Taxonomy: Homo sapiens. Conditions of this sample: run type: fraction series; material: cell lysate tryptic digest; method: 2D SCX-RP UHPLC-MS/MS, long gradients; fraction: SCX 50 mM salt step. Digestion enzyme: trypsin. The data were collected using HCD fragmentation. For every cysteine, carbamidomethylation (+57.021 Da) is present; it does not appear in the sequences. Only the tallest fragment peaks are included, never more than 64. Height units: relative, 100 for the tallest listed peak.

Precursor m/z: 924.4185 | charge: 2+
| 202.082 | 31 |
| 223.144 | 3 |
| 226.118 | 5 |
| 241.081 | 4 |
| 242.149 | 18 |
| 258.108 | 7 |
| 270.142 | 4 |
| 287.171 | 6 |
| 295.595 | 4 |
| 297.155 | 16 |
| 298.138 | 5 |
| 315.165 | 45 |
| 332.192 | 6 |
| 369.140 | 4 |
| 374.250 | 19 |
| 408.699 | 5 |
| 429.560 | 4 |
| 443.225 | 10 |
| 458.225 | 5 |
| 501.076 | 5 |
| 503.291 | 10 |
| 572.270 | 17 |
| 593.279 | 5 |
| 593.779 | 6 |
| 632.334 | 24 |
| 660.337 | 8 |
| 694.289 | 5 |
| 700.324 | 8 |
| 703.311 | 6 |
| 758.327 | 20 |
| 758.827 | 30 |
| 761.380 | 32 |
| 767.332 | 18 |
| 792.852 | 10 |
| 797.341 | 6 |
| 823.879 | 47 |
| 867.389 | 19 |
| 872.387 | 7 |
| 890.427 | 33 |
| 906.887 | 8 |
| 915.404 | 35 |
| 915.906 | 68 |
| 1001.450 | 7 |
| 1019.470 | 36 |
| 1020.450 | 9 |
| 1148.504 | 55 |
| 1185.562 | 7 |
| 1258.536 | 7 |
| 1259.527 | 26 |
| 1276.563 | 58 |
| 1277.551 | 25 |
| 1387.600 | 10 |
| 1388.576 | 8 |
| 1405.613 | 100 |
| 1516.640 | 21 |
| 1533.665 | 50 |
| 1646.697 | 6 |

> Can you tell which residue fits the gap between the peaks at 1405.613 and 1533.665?
The gap equals 128.052 and corresponds to glutamine (Q), which has a residue mass of 128.059.

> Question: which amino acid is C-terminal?
The residue is lysine (K).

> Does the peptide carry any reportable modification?
Yes; deamidation on Q7.

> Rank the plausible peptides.
NSLQEQQ[Deamidated]EEEEEARK
How sure: 0.99
Other candidates: n/a

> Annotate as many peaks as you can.
b2 (202.08) | int LQ (242.15) | int QE (258.11) | a3 (287.17) | b3-H2O (297.16) | b3-NH3 (298.14) | b3 (315.17) | y3 (374.25) | b4 (443.23) | int SLQE (458.23) | y4 (503.29) | b5 (572.27) | y5 (632.33) | y11-H2O++ (694.29) | b6 (700.32) | y11++ (703.31) | y12-H2O++ (758.33) | y12-NH3++ (758.83) | y6 (761.38) | y12++ (767.33) | y13++ (823.88) | y14++ (867.39) | y7 (890.43) | precursor-H2O++ (915.40) | precursor-NH3++ (915.91) | y8-H2O (1001.45) | y8 (1019.47) | y9 (1148.50) | y10-H2O (1258.54) | y10-NH3 (1259.53) | y10 (1276.56) | y11-H2O (1387.60) | y11-NH3 (1388.58) | y11 (1405.61) | y12-NH3 (1516.64) | y12 (1533.67)